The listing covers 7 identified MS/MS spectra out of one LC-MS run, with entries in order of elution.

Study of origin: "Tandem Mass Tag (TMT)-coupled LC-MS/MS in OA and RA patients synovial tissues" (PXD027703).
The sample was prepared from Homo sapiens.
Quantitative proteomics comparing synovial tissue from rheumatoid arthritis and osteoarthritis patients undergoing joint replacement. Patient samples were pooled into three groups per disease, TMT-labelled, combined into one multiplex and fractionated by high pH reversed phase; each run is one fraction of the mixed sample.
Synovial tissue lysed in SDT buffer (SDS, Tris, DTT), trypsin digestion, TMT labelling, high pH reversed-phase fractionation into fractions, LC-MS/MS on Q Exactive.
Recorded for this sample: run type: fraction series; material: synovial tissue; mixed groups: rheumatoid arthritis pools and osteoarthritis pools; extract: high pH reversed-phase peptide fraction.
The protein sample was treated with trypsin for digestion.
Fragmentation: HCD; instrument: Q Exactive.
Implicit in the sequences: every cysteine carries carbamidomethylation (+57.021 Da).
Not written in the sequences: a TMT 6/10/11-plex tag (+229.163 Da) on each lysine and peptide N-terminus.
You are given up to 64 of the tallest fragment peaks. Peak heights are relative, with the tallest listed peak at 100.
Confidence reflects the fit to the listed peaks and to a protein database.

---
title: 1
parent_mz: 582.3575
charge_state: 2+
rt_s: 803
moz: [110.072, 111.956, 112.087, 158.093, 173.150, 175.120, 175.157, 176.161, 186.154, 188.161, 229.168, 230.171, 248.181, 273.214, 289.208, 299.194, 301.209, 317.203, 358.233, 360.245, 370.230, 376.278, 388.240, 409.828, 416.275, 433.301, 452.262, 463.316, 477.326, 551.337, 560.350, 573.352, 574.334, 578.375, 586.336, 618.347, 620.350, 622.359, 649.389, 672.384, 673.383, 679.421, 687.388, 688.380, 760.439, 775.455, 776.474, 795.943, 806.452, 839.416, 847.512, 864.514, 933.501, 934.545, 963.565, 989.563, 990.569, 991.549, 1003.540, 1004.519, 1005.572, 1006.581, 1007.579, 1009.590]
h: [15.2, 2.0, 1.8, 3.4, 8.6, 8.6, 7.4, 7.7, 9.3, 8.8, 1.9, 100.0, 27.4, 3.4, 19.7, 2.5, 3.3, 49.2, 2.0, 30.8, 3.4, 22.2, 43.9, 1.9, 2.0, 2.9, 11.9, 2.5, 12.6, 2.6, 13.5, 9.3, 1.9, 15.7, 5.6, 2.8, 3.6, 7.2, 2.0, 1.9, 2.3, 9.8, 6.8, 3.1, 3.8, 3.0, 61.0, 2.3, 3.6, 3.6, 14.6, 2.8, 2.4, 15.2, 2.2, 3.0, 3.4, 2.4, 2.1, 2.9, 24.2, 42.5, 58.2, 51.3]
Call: SAPTTTK (confident, 99%)
Calculated mass: 1162.6963 Da | Share of listed intensity explained: 50% | Organism: Homo sapiens | Order taken from the database: none
Ion assignments: 230.17 [tag ion]; 289.21 [a1]; 317.20 [b1]; 360.25 [a2]; 370.23 [b2-H2O]; 376.28 [y1]; 388.24 [b2]; 477.33 [y2]; 573.35 [parent-H2O++]; 578.38 [y3]; 586.34 [b4]; 679.42 [y4]; 687.39 [b5]; 776.47 [y5]; 847.51 [y6]

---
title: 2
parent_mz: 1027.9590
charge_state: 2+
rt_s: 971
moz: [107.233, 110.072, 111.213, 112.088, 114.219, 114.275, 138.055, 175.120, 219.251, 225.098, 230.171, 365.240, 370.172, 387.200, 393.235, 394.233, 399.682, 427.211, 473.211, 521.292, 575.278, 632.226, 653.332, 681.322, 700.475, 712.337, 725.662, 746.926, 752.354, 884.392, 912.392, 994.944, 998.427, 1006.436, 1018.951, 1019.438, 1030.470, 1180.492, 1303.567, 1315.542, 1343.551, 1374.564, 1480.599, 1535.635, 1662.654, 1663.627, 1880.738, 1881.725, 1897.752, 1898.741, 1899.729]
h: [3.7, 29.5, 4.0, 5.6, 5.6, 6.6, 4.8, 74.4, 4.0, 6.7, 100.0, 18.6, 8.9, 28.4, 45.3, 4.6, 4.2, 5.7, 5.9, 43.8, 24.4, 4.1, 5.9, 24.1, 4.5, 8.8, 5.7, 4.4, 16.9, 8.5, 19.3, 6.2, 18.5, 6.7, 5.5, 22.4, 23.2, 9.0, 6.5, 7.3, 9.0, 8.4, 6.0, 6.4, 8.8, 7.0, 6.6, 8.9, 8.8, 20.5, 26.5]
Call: YQCACNPGYHSTPDR (confident, 99%)
Calculated mass: 2053.8937 Da | Share of listed intensity explained: 71% | Organism: Homo sapiens | Order taken from the database: N6-G8, S11-T12, P13-D14
Ion assignments: 110.07 [immonium H]; 112.09 [immonium R-NH3]; 175.12 [y1]; 225.10 [HS internal]; 230.17 [tag ion]; 365.24 [a1]; 370.17 [y3-NH3]; 387.20 [y3]; 393.24 [b1]; 521.29 [b2]; 575.28 [y5]; 653.33 [a3]; 681.32 [b3]; 712.34 [y6]; 752.35 [b4]; 884.39 [a5]; 912.39 [b5]; 1018.95 [parent-H2O++]; 1019.44 [parent-NH3++]; 1180.49 [b8]; 1303.57 [y11]; 1343.55 [b9]; 1374.56 [y12]; 1662.65 [y14]

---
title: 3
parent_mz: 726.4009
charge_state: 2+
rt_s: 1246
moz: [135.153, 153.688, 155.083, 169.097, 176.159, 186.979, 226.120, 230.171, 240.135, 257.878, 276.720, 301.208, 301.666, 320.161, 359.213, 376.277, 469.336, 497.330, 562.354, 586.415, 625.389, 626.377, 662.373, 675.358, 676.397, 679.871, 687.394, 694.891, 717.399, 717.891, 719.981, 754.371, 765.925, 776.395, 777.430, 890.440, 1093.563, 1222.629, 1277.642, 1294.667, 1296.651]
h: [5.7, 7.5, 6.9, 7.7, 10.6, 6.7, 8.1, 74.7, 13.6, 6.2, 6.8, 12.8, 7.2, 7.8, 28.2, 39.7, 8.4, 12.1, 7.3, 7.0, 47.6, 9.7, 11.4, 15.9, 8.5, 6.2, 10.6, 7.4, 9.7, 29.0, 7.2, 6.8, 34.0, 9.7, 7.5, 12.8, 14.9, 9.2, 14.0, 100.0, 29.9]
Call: ETSQTNWK (confident, 99%)
Calculated mass: 1450.7822 Da | Share of listed intensity explained: 38% | Organism: Homo sapiens | Order taken from the database: T2-Q4
Ion assignments: 230.17 [tag ion]; 359.21 [b1]; 376.28 [y1]; 562.35 [y2]; 675.36 [b4]; 676.40 [y3]; 717.40 [parent-H2O++]; 717.89 [parent-NH3++]; 776.40 [b5]; 777.43 [y4]; 890.44 [b6]; 1093.56 [y7]

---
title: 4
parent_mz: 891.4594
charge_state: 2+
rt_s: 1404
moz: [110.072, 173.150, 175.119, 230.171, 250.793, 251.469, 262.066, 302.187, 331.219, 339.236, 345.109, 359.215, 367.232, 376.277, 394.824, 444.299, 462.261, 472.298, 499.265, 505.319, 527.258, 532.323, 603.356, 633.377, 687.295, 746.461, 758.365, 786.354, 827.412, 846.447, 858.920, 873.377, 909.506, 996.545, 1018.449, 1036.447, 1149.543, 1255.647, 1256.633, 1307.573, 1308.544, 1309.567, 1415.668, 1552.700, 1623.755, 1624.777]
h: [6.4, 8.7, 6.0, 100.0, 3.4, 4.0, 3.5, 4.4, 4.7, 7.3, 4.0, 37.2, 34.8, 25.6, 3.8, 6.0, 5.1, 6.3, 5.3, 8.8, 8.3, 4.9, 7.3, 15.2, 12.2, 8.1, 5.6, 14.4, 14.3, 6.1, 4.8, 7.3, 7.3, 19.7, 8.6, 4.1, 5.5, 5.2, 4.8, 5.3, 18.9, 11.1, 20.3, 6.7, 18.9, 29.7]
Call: HCCVSYLQEK (confident, 99%)
Calculated mass: 1780.9006 Da | Share of listed intensity explained: 58% | Organism: Homo sapiens | Order taken from the database: none
Ion assignments: 110.07 [immonium H]; 230.17 [tag ion]; 339.24 [a1]; 367.23 [b1]; 376.28 [y1]; 499.27 [a2]; 505.32 [y2]; 527.26 [b2]; 633.38 [y3]; 687.30 [b3]; 746.46 [y4]; 758.37 [a4]; 786.35 [b4]; 873.38 [b5]; 996.55 [y6]; 1018.45 [b6-H2O]; 1036.45 [b6]; 1149.54 [b7]; 1255.65 [y8]; 1415.67 [y9]

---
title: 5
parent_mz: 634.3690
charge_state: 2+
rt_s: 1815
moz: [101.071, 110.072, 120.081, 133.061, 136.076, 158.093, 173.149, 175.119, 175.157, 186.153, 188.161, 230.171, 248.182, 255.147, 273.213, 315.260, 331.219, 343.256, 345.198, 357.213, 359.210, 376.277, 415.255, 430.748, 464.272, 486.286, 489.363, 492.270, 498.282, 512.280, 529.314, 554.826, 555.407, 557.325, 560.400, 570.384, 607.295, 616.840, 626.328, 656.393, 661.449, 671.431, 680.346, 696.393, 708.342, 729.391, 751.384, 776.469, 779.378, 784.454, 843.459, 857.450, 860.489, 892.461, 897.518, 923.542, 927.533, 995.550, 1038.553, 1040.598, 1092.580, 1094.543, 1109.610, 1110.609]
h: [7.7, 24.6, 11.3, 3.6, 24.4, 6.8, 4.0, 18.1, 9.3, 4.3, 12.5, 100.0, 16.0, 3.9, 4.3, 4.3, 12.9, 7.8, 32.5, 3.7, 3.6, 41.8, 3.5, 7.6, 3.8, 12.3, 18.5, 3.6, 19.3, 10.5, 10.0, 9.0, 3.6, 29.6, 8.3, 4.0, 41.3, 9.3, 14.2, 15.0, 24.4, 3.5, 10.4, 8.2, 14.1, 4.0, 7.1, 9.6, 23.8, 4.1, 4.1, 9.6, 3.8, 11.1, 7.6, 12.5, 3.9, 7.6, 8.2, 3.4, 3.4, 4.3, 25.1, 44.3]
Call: DFDTALK (confident, 99%)
Calculated mass: 1266.7225 Da | Share of listed intensity explained: 46% | Organism: Homo sapiens | Order taken from the database: none
Ion assignments: 120.08 [immonium F]; 230.17 [tag ion]; 331.22 [y4++]; 345.20 [b1]; 376.28 [y1]; 464.27 [a2]; 489.36 [y2]; 492.27 [b2]; 560.40 [y3]; 607.30 [b3]; 661.45 [y4]; 680.35 [a4]; 708.34 [b4]; 751.38 [a5]; 776.47 [y5]; 779.38 [b5]; 892.46 [b6]; 923.54 [y6]

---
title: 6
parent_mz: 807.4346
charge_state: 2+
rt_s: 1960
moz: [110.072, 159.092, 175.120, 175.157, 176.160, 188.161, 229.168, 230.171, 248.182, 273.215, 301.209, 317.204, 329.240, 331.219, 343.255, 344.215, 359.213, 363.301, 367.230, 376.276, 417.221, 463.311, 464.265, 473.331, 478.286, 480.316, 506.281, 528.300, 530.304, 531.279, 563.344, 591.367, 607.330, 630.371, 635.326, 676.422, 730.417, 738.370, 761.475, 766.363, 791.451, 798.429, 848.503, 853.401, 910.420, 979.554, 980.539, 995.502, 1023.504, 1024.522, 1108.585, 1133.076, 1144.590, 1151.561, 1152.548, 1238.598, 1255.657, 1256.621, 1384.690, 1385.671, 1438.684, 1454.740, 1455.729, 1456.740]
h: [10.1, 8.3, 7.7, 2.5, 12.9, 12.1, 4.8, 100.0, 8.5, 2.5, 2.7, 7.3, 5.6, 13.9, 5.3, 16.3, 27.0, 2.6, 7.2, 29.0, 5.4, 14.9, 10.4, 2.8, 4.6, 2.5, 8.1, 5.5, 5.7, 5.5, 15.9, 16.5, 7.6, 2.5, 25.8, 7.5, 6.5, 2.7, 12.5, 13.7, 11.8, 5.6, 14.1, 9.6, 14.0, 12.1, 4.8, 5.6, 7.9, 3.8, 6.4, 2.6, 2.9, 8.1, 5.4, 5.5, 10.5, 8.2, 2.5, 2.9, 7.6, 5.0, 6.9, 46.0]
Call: EFEMSGLQSK (confident, 99%)
Calculated mass: 1612.8536 Da | Share of listed intensity explained: 56% | Organism: Homo sapiens | Order taken from the database: none
Ion assignments: 230.17 [tag ion]; 331.22 [a1]; 359.21 [b1]; 376.28 [y1]; 463.31 [y2]; 478.29 [a2]; 506.28 [b2]; 591.37 [y3]; 607.33 [a3]; 635.33 [b3]; 738.37 [a4]; 761.48 [y5]; 766.36 [b4]; 798.43 [parent-H2O++]; 848.50 [y6]; 853.40 [b5]; 910.42 [b6]; 979.55 [y7]; 995.50 [a7]; 1023.50 [b7]; 1108.59 [y8]; 1151.56 [b8]; 1238.60 [b9]; 1255.66 [y9]

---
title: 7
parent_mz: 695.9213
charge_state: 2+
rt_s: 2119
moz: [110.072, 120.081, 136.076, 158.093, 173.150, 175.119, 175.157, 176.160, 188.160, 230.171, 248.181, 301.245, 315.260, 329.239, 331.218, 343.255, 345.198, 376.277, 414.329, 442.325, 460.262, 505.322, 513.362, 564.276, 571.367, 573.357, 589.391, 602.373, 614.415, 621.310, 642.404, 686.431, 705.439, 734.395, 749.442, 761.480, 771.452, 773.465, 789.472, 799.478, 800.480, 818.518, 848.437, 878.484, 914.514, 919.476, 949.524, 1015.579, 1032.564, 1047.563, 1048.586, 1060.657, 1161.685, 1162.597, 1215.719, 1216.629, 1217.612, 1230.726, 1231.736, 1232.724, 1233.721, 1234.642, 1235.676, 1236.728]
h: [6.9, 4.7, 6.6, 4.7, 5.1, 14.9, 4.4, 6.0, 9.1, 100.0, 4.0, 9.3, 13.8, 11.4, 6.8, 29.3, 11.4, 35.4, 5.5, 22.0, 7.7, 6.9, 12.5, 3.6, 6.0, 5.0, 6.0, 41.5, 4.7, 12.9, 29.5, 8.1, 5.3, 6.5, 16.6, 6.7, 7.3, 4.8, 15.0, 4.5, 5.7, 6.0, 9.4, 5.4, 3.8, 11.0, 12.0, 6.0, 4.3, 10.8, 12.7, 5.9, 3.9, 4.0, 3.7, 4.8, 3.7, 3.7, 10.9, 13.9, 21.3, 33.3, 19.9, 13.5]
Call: LVAEFPEK (confident, 99%)
Calculated mass: 1389.8273 Da | Share of listed intensity explained: 49% | Organism: Homo sapiens | Order taken from the database: none
Ion assignments: 120.08 [immonium F]; 230.17 [tag ion]; 315.26 [a1]; 343.26 [b1]; 376.28 [y1]; 414.33 [a2]; 442.33 [b2]; 505.32 [y2]; 513.36 [b3]; 602.37 [y3]; 642.40 [b4]; 749.44 [y4]; 761.48 [a5]; 789.47 [b5]; 878.48 [y5]; 949.52 [y6]; 1048.59 [y7]